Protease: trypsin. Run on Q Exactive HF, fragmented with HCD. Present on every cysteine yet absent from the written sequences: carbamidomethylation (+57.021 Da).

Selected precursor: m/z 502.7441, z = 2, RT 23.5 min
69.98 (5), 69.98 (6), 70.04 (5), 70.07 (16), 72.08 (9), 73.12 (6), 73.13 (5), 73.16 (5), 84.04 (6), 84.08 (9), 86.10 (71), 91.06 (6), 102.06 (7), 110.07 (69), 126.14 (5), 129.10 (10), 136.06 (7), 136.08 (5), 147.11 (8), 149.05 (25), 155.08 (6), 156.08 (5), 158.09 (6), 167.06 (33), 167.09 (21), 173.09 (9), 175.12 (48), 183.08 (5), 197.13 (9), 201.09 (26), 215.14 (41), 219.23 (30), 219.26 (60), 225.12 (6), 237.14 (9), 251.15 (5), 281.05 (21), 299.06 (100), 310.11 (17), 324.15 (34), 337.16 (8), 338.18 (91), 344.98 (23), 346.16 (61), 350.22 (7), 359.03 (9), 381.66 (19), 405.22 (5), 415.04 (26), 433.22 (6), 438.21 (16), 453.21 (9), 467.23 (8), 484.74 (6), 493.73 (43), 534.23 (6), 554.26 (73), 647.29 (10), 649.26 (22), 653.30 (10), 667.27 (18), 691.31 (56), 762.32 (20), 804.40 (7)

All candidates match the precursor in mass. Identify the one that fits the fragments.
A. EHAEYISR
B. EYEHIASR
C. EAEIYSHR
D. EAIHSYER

Choose D, EAIHSYER. How many b and y ions match? 1 for A, 1 for B, 4 for C and 7 for D.

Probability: 99%
Explained peaks:
84.04,Imm-E-18
86.10,Imm-L/I
102.06,a1
110.07,Imm-H
136.08,Imm-Y
158.09,y1-17
173.09,a2
175.12,y1
183.08,b2-18
201.09,b2
337.16,y5-18^2+
338.18,int(IHS)
346.16,y5^2+
433.22,b4-18
467.23,y3
554.26,y4
691.31,y5
804.40,y6